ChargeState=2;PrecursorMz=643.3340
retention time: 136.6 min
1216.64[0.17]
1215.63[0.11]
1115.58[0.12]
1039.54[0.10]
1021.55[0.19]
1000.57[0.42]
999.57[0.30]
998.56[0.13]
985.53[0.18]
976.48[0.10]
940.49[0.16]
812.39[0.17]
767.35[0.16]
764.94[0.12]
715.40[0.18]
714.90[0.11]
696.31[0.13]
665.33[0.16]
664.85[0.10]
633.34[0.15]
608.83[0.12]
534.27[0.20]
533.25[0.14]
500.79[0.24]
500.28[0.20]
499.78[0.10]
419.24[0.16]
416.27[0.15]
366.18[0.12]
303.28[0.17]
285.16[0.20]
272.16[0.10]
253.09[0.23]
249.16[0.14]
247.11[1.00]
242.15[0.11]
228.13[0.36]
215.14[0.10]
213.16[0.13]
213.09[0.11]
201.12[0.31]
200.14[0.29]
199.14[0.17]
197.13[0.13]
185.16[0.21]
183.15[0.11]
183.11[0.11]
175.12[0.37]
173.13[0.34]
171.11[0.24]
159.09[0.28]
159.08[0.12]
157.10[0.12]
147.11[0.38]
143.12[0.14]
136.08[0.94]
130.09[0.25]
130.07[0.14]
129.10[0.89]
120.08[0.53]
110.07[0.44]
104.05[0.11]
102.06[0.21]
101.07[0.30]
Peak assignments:
247.11 y2
120.08 imm F
110.07 imm H
253.09 b2
102.06 imm E
1021.55 b9-H2O
812.39 b7
940.49 b8
665.33 b6
366.18 b3
104.05 imm M
1039.54 b9
Putative peptide: HDIIGEFKVPM
P(correct): 99%
PTMs: none
Calculated mass: 1284.6536 Da
Mass error: -0.2 ppm
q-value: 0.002
Taxon: Homo sapiens
Observed mass: 1284.653 Da
Peptide ends: one end was not made by the enzyme

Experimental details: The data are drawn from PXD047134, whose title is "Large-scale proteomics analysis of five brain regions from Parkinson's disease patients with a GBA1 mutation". The origin of the sample is Homo sapiens. Conditions of this sample: material: brain tissue; clinical group: idiopathic Parkinson's disease. The sample was digested using trypsin. Spectra were recorded on Q Exactive HF using HCD fragmentation.